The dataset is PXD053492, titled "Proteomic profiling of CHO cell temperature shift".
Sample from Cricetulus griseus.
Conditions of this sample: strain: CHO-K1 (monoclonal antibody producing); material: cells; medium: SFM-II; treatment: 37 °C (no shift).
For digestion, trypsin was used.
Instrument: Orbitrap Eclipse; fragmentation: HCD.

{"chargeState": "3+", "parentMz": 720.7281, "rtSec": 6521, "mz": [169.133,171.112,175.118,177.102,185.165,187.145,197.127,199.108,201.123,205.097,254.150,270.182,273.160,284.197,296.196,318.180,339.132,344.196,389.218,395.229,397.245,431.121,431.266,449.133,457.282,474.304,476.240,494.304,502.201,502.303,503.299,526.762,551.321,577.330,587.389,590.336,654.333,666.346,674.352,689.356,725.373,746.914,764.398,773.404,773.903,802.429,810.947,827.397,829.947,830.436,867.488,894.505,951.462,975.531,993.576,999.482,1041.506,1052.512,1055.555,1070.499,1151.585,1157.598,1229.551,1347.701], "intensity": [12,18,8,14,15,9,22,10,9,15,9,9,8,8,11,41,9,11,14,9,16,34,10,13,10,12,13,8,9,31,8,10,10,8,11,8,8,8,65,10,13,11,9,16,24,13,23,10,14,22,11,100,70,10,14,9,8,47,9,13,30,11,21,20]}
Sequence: GFLLALPTPVVTPEAAAEAHR
Match confidence: 99%
PTMs: none; Theoretical neutral mass: 2159.1739 Da; Matched intensity: 46%; Measured neutral mass: 2159.162 Da; Order not fixed by the main ion series: G1-F2, P7-T8, P9-V10, P13-E14, A16-H20
Peak assignments: {"951.462": "y9", "674.352": "y13 2+", "1052.512": "y10", "318.180": "b3", "502.303": "b5", "1151.585": "y11", "773.903": "y15 2+ isotope", "1347.701": "y13", "397.245": "internal TPVV", "773.404": "y15 2+", "205.097": "b2", "177.102": "a2", "829.947": "y16 2+", "476.240": "y9 2+", "725.373": "y7", "474.304": "a5", "296.196": "internal PVV", "526.762": "y10 2+", "431.266": "b4", "395.229": "internal PTPV", "764.398": "y15-H2O 2+", "654.333": "y6", "175.118": "y1"}